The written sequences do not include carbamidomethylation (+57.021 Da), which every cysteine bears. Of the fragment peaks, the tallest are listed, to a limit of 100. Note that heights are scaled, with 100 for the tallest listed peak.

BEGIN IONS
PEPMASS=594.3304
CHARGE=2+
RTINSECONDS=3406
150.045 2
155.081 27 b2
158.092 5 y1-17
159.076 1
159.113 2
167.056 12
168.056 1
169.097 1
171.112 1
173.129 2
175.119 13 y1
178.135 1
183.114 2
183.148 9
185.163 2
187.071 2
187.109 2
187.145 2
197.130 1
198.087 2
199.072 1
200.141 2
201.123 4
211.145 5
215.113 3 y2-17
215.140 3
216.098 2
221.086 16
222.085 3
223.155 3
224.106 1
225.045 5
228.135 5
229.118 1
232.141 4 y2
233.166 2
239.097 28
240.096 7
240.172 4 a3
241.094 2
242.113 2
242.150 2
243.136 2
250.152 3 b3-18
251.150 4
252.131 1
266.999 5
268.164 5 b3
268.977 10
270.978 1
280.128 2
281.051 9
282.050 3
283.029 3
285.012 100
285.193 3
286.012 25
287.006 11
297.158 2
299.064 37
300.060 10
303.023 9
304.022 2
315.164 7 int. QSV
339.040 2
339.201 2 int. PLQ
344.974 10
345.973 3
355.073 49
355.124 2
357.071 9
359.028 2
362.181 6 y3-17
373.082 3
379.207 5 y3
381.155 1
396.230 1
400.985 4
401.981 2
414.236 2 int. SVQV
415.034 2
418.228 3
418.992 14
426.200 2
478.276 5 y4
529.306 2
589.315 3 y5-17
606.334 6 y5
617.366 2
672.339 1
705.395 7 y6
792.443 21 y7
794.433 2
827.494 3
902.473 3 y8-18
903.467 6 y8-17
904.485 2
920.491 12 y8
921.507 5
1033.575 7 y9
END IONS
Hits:
1) GPLQSVQVFGR (0.99)
Modified residues: none | Precursor error: +0.3 ppm | Intensity explained: 23% | Backbone bonds with an ion: 9 of 10 | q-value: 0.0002 | Protein match: Small ribosomal subunit protein uS9 (RPS16, P62249) | Position in protein: 5-15 | Species: Homo sapiens

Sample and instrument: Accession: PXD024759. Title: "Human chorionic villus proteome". Taxonomy: Homo sapiens. The sample: material: chorionic villus. Cleaved with trypsin. Tandem mass spectra were obtained on Q Exactive.